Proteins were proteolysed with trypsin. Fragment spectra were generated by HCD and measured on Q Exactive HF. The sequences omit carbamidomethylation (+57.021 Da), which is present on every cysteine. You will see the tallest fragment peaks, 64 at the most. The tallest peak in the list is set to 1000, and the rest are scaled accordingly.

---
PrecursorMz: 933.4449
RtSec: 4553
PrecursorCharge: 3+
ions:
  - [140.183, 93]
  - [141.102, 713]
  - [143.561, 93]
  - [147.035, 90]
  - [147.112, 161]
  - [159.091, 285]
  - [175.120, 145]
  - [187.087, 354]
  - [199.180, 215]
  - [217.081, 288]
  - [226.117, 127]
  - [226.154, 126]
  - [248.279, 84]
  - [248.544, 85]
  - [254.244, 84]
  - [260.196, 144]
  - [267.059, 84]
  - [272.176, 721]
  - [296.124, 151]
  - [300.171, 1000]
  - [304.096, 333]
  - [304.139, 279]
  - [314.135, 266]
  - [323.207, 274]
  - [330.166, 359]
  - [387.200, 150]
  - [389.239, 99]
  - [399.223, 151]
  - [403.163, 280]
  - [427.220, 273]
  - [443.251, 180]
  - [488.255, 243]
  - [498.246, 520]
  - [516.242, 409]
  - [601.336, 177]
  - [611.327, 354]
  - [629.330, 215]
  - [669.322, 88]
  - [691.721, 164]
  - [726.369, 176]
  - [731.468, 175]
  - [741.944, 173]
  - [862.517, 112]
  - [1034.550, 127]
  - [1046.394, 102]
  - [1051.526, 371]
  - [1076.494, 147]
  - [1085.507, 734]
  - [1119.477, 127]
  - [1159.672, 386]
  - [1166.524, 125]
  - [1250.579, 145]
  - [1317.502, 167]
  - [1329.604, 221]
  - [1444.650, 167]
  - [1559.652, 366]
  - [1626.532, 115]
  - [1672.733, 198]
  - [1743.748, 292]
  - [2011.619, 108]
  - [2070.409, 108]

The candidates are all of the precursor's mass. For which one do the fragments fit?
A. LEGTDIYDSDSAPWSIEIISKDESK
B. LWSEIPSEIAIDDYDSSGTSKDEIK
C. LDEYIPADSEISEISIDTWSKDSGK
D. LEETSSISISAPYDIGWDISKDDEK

Option B: LWSEIPSEIAIDDYDSSGTSKDEIK.

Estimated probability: 0.99
Fragment ions: 147.112 [y1], 159.091 [imm. W], 217.081 [SE internal], 260.196 [y2], 272.176 [a2], 296.124 [PSE-18 internal], 300.171 [b2], 314.135 [PSE internal], 330.166 [SEI internal], 387.200 [b3], 389.239 [y3], 427.220 [SEIP internal], 516.242 [b4], 601.336 [a5], 611.327 [b5-18], 629.330 [b5], 726.369 [b6], 1051.526 [y10], 1076.494 [y20-18^2], 1085.507 [y20^2], 1329.604 [y12], 1444.650 [y13], 1559.652 [y14], 1672.733 [y15]